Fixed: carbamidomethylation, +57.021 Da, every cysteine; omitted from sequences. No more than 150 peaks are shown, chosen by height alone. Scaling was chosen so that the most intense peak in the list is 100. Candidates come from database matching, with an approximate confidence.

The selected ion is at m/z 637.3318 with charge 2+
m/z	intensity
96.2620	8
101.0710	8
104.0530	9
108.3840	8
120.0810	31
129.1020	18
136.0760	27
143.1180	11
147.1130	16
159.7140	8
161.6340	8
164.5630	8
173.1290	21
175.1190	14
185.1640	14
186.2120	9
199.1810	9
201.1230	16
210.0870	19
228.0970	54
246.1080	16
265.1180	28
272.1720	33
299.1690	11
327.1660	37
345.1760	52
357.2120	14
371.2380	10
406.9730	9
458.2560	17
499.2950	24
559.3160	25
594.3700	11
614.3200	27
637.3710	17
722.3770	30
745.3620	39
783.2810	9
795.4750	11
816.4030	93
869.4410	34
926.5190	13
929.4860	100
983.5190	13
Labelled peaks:
175.1190 → y1 +R
272.1720 → y2 +P
371.2380 → y3 +V
499.2950 → y4 +Q
614.3200 → y5 +D
745.3620 → y6 +M
816.4030 → y7 +A
929.4860 → y8 +L
246.1080 → b2 +(carb)-TT
345.1760 → b3 +V
458.2560 → b4 +L
228.0970 → b2-H2O
327.1660 → b3-H2O
173.1290 → int(TV-CO)
201.1230 → int(TV)
101.0710 → Q immonium
104.0530 → M immonium
Possible sequences: {"(carb)-TTVLAMDQVPR": "high"}
Modified residues: carbamylation on the N-terminus
Monoisotopic mass: 1272.6496 Da
Mass error: -0.5 ppm
Matched intensity: 58%
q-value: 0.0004
Protein's organism: Rattus norvegicus
Order taken from the database: T1-T2

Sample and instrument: Sampled organism(s): Rattus norvegicus. The proteins had been digested by trypsin. Analysis was carried out on Q Exactive.